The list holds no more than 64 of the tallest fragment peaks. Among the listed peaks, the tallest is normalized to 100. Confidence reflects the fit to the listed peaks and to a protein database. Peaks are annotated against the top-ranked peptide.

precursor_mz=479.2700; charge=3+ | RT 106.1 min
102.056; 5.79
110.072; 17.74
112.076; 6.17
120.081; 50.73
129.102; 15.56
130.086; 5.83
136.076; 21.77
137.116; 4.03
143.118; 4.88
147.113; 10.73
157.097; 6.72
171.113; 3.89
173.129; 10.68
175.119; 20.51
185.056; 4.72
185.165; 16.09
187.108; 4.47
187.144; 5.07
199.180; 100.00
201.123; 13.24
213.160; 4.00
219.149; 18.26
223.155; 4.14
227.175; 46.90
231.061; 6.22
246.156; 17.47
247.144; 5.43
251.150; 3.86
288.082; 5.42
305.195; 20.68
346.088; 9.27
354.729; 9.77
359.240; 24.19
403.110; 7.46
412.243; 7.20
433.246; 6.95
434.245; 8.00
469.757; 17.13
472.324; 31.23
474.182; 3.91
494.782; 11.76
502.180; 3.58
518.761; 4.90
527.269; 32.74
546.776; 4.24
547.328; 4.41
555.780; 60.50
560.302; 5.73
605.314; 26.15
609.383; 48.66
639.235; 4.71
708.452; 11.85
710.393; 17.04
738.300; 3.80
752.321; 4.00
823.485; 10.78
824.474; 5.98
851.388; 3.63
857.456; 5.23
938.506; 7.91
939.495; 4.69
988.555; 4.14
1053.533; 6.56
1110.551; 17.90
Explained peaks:
- 175.119: y1 +R
- 246.156: y2 +A
- 359.240: y3 +I
- 472.324: y4 +I
- 609.383: y5 +H
- 305.195: y5(2+)
- 708.452: y6 +V
- 354.729: y6(2+)
- 823.485: y7 +D
- 412.243: y7(2+)
- 938.506: y8 +D
- 469.757: y8(2+)
- 1053.533: y9 +N(+0.98)
- 527.269: y9(2+)
- 1110.551: y10 +G
- 555.780: y10(2+)
- 605.314: y11(2+) +V
- 227.175: b2 +LL
- 518.761: y9-17(2+)
- 546.776: y10-18(2+)
- 199.180: a2
- 129.102: internal VG-28
- 157.097: internal VG
- 185.165: internal LV-28
- 213.160: internal LV
- 223.155: internal HI-28
- 231.061: internal N(+0.98)D
- 251.150: internal HI
- 288.082: internal GN(+0.98)D
- 346.088: internal N(+0.98)DD
- 403.110: internal GN(+0.98)DD
- 110.072: imm. H
Top hit: LLVGN(+0.98)DDVHIIAR
Estimated probability: 99%
Other possibilities: n/a
PTMs: deamidation on N5 | Molecular formula: C63H106N18O20 | Calculated monoisotopic mass: 1434.7831 Da | Precursor error: +3.5 ppm | Bonds covered: 11 of 12 | Source protein: E3 ubiquitin-protein ligase HUWE1 (HUWE1, Q7Z6Z7) | Position in protein: 2606-2618 | Organism: Homo sapiens | Order not shown by the fragments: none

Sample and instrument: organism=Homo sapiens. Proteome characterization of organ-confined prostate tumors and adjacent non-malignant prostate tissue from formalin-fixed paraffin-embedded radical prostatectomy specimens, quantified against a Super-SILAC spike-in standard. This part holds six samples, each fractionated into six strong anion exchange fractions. Sample details: material: prostate tissue, FFPE radical prostatectomy; method: Super-SILAC spike-in standard, Q Exactive; extract: whole cell protein extract, FASP digest, SAX fractionation. Cleaved with trypsin. Fragmentation was carried out by HCD.